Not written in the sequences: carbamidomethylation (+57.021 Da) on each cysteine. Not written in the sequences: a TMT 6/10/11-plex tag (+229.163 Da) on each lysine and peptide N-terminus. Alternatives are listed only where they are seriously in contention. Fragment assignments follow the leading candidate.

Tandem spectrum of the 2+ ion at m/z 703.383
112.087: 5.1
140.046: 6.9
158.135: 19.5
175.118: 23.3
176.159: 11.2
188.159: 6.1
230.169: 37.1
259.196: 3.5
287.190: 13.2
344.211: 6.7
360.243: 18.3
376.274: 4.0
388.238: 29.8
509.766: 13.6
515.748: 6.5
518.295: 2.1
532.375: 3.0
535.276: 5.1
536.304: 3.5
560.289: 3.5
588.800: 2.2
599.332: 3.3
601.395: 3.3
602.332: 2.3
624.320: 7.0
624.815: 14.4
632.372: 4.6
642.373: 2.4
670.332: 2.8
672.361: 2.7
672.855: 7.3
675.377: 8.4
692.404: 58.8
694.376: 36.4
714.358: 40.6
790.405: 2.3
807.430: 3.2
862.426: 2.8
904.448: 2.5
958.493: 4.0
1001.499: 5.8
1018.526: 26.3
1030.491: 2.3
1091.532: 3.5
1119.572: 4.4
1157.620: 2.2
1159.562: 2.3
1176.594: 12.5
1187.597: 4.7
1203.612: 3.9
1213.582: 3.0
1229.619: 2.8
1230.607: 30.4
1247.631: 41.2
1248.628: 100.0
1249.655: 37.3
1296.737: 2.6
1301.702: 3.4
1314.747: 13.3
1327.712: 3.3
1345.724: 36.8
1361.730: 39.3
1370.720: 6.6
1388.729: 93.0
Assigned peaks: y1 = 175.118; y2 = 532.375; y3 = 692.404; y4 = 807.430; y6 = 1018.526; y6(2+) = 509.766; y7 = 1119.572; y7(2+) = 560.289; b1 = 287.190; b2 = 388.238; b4 = 599.332; b5 = 714.358; y3-NH3 = 675.377; y4-NH3 = 790.405; y5-NH3 = 904.448; y6-NH3 = 1001.499; a1 = 259.196; a2 = 360.243; parent-H2O(2+) = 694.376; Imm-R-NH3 = 112.087; intact tag = 230.169
Best match: GTPNDCKR (99%)
PTMs: only the fixed ones; Elemental formula: C52[13C]8H102N16[15N]2O18S; Calculated monoisotopic mass: 1404.7549 Da; Intensity explained: 37%; Source protein: Laminin subunit beta-1 (NEMVEDRAFT_v1g187372, A7S9X8); Position in protein: 892-899; Organism: Nematostella vectensis; Neutral mass: 1404.751 Da; Order taken from the database: P3-N4

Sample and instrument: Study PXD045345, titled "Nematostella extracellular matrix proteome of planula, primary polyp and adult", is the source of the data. Sample from Nematostella vectensis. Sample details: material: decellularized mesoglea (extracellular matrix). Proteolysis: trypsin. Instrument of acquisition: Q Exactive.